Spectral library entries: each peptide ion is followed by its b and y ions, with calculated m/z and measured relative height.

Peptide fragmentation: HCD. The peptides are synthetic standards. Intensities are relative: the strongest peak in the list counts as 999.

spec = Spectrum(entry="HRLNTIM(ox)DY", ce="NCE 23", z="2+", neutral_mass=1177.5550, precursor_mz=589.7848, mz=[182.08, 294.17, 297.11, 311.67, 368.22, 407.25, 441.73, 444.14, 499.25, 521.29, 557.23, 622.34, 658.28, 735.43, 772.32, 882.46, 885.40, 997.49, 1041.50], intensity=[54, 94, 163, 12, 91, 27, 750, 367, 999, 87, 42, 74, 31, 402, 12, 155, 36, 42, 34], label=["y1", "b2", "y2", "b5 2+", "b6 2+", "b3", "b7 2+", "y3", "b8 2+", "b4", "y4", "b5", "y5", "b6", "y6", "b7", "y7", "b8", "y8"])

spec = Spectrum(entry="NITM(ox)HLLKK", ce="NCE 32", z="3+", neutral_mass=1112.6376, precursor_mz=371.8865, mz=[147.11, 194.65, 228.13, 251.19, 275.21, 319.72, 388.29, 393.24, 443.76, 500.30, 501.38, 638.43], intensity=[999, 48, 120, 42, 290, 114, 238, 100, 311, 50, 208, 212], label=["y1", "y3 2+", "b2", "y4 2+", "y2", "y5 2+", "y3", "y6 2+", "y7 2+", "y8 2+", "y4", "y5"])

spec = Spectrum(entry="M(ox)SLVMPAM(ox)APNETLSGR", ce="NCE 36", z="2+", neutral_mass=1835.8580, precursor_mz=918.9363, mz=[175.12, 235.07, 319.17, 348.16, 437.22, 447.23, 533.30, 630.31, 873.44, 944.48, 1162.55, 1259.60, 1390.65], intensity=[88, 752, 66, 999, 37, 186, 120, 44, 411, 230, 54, 404, 107], label=["y1", "b2", "y3", "b3", "y8 2+", "b4", "y5", "y12 2+", "y8", "y9", "y11", "y12", "y13"])